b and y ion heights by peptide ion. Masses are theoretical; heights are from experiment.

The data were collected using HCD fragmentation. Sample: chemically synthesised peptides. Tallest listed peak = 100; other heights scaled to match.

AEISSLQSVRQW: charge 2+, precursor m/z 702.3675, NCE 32
-----
201.09 <100> <b2>
205.10 <5> <y1>
314.17 <20> <b3>
333.16 <4> <y2>
401.20 <8> <b4>
402.21 <2> <y6++>
458.75 <1> <y7++>
488.24 <6> <b5>
489.26 <41> <y3>
536.29 <1> <b10++>
545.79 <1> <y9++>
588.33 <18> <y4>
600.32 <1> <b11++>
601.32 <3> <b6>
675.36 <65> <y5>
729.38 <1> <b7>
803.42 <78> <y6>
816.41 <1> <b8>
916.50 <32> <y7>
1003.53 <45> <y8>
1071.58 <9> <b10>
1090.56 <80> <y9>
1199.64 <2> <b11>
1203.65 <15> <y10>
-----

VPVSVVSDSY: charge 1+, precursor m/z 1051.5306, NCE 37
-----
182.08 <5> <y1>
197.13 <100> <b2>
269.11 <11> <y2>
296.20 <23> <b3>
383.23 <94> <b4>
384.14 <1> <y3>
471.17 <1> <y4>
482.30 <24> <b5>
570.24 <1> <y5>
581.37 <2> <b6>
668.40 <1> <b7>
783.42 <1> <b8>
-----

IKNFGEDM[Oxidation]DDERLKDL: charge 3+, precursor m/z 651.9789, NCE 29
-----
132.10 <8> <y1>
242.19 <47> <b2>
247.13 <19> <y2>
322.71 <2> <y5++>
356.23 <22> <b3>
375.22 <8> <y3>
387.23 <26> <y6++>
402.70 <3> <b7++>
444.74 <8> <y7++>
488.31 <4> <y4>
502.26 <2> <y8++>
503.30 <7> <b4>
575.77 <13> <y9++>
633.29 <11> <y10++>
644.41 <7> <y5>
697.81 <7> <y11++>
726.32 <47> <y12++>
733.81 <11> <b12++>
773.45 <16> <y6>
799.85 <42> <y13++>
804.39 <6> <b7>
854.40 <10> <b14++>
856.88 <100> <y14++>
888.48 <11> <y7>
911.92 <8> <b15++>
920.92 <24> <y15++>
1003.51 <11> <y8>
1066.45 <2> <b9>
1150.54 <7> <y9>
1181.48 <3> <b10>
1265.57 <8> <y10>
1394.61 <2> <y11>
1451.63 <11> <y12>
1466.62 <2> <b12>
-----

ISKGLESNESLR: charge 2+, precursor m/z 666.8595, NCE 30
-----
175.12 <10> <y1>
201.12 <8> <b2>
329.22 <7> <b3>
375.24 <6> <y3>
386.24 <10> <b4>
499.32 <8> <b5>
504.28 <2> <y4>
566.80 <94> <y10++>
610.32 <69> <y11++>
618.32 <3> <y5>
628.37 <3> <b6>
705.35 <26> <y6>
834.40 <43> <y7>
947.48 <20> <y8>
1004.50 <100> <y9>
1219.63 <3> <y11>
-----

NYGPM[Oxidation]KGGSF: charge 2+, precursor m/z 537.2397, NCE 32
-----
166.09 <27> <y1>
253.12 <11> <y2>
278.11 <47> <b2>
310.14 <1> <y3>
335.14 <13> <b3>
370.18 <36> <y7++>
398.69 <25> <y8++>
432.19 <2> <b4>
454.70 <1> <b9++>
480.22 <20> <y9++>
495.26 <29> <y5>
579.22 <1> <b5>
642.29 <11> <y6>
707.32 <2> <b6>
739.34 <44> <y7>
764.34 <1> <b7>
796.37 <100> <y8>
821.36 <4> <b8>
908.39 <3> <b9>
959.43 <2> <y9>
-----

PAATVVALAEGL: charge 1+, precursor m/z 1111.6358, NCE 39
-----
132.10 <2> <y1>
169.10 <54> <b2>
189.12 <2> <y2>
240.13 <100> <b3>
318.17 <1> <y3>
341.18 <73> <b4>
440.25 <39> <b5>
502.29 <1> <y5>
539.32 <16> <b6>
610.36 <8> <b7>
723.44 <1> <b8>
-----

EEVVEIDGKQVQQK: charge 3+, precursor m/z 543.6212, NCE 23
-----
147.11 <1> <y1>
251.65 <1> <y4++>
259.09 <10> <b2>
275.17 <1> <y2>
315.68 <1> <y5++>
358.16 <3> <b3>
379.73 <1> <y6++>
403.23 <1> <y3>
408.24 <9> <y7++>
457.23 <1> <b4>
465.75 <16> <y8++>
502.30 <1> <y4>
522.30 <34> <y9++>
586.82 <100> <y10++>
630.36 <1> <y5>
636.35 <65> <y11++>
685.89 <26> <y12++>
699.36 <1> <b6>
750.41 <1> <y13++>
814.38 <1> <b7>
815.47 <1> <y7>
930.50 <1> <y8>
1043.58 <1> <y9>
1172.63 <1> <y10>
-----

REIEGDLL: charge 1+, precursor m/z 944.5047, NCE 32
-----
286.15 <6> <b2>
399.24 <3> <b3>
528.28 <22> <b4>
546.28 <2> <y5>
585.30 <5> <b5>
700.33 <100> <b6>
813.41 <6> <b7>
-----

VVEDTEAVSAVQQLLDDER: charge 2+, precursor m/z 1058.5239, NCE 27
-----
175.12 <8> <y1>
199.14 <13> <b2>
304.16 <18> <y2>
328.19 <5> <b3>
419.19 <10> <y3>
443.21 <5> <b4>
534.22 <19> <y4>
544.26 <8> <b5>
647.30 <18> <y5>
673.30 <9> <b6>
744.34 <40> <b7>
760.38 <15> <y6>
843.41 <14> <b8>
888.44 <16> <y7>
930.44 <5> <b9>
1001.48 <6> <b10>
1016.50 <39> <y8>
1100.55 <5> <b11>
1115.57 <35> <y9>
1186.61 <32> <y10>
1273.64 <100> <y11>
1356.66 <4> <b13>
1372.71 <40> <y12>
1443.74 <27> <y13>
1469.75 <4> <b14>
1572.79 <12> <y14>
1673.83 <5> <y15>
-----

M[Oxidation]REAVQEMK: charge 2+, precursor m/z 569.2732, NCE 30
-----
147.11 <100> <y1>
278.15 <88> <y2>
407.20 <15> <y3>
430.70 <28> <b7++>
603.29 <21> <b5>
731.35 <20> <b6>
860.39 <96> <b7>
991.43 <55> <b8>
-----

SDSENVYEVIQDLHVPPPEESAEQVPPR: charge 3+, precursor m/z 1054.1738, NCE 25
-----
369.22 <18> <y3>
533.18 <9> <b5>
632.25 <31> <b6>
668.33 <21> <y12++>
716.86 <86> <y13++>
834.92 <8> <y15++>
924.36 <8> <b8>
948.98 <8> <y17++>
1012.51 <9> <y9>
1013.01 <20> <y18++>
1069.55 <31> <y19++>
1119.08 <20> <y20++>
1183.60 <37> <y21++>
1238.60 <14> <y11>
1265.13 <100> <y22++>
1314.67 <14> <y23++>
1335.65 <19> <y12>
1432.71 <86> <y13>
1479.73 <8> <y26++>
1531.78 <9> <y14>
1728.81 <17> <b15>
-----

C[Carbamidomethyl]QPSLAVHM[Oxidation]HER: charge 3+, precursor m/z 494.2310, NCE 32
-----
175.12 <26> <y1>
289.10 <34> <b2>
304.16 <2> <y2>
363.16 <10> <y5++>
412.70 <3> <y6++>
441.22 <16> <y3>
448.21 <14> <y7++>
504.76 <14> <y8++>
548.27 <23> <y9++>
596.80 <100> <y10++>
725.31 <27> <y5>
824.38 <14> <y6>
895.42 <13> <y7>
1008.50 <3> <y8>
1095.54 <8> <y9>
-----

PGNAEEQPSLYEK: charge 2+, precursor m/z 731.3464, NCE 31
-----
147.11 <32> <y1>
155.08 <25> <b2>
269.12 <53> <b3>
276.16 <24> <y2>
340.16 <31> <b4>
439.22 <35> <y3>
469.20 <25> <b5>
552.30 <10> <y4>
598.25 <15> <b6>
726.31 <27> <b7>
736.39 <100> <y6>
864.45 <18> <y7>
910.39 <9> <b9>
993.49 <34> <y8>
1023.47 <8> <b10>
1122.53 <36> <y9>
1193.57 <15> <y10>
1307.61 <13> <y11>
1364.63 <33> <y12>
-----